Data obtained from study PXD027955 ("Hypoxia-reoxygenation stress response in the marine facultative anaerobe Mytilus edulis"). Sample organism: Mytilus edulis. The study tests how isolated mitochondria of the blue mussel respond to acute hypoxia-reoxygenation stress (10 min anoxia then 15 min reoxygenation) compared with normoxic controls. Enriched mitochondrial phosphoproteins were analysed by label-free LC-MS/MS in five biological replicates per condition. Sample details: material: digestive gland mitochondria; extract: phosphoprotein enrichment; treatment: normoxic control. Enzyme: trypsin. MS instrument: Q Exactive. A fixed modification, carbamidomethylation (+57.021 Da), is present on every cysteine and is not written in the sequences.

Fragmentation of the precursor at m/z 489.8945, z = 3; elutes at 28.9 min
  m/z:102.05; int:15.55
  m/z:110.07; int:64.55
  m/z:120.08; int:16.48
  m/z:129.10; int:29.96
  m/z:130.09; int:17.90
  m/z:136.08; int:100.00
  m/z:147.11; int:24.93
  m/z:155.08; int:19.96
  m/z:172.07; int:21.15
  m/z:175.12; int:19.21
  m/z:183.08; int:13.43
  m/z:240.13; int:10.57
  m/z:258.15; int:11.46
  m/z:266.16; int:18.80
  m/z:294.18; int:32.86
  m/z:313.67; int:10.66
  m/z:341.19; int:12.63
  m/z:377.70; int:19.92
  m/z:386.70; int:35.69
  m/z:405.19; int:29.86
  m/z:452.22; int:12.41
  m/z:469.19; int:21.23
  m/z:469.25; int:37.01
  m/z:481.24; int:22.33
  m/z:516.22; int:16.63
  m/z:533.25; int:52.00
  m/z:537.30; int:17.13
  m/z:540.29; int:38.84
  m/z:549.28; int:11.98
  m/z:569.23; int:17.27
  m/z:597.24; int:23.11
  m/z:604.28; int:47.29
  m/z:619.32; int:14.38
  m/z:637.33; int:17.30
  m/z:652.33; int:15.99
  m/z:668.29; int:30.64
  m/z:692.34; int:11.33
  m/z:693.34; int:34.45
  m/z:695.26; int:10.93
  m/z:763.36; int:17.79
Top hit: HKLEEYAQM[+15.9949]M[+15.9949]R
Conf.: 0.99
PTMs: oxidation on M9 and oxidation on M10; Monoisotopic mass: 1466.6646 Da; Error: -2.0 ppm; Matched intensity: 44%; Bonds covered: 5 of 10; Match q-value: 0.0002; Protein match: UspA domain-containing protein (MEDL_14608, A0A8S3QYF4); Protein positions: 82-92; Protein's organism: Mytilus edulis; Order not fixed by the main ion series: H1-K2, L3-E5, Y6-A7
Peaks accounted for: y1 at 175.12; y3 at 469.19; y4 at 597.24; b2 at 266.16; b5 at 637.33; y2-CH4SO at 258.15; y3-CH4SO at 405.19; y4-CH4SO at 533.25; y5-CH4SO at 604.28; b5-H2O at 619.32; immonium E at 102.05; immonium H at 110.07; immonium Y at 136.08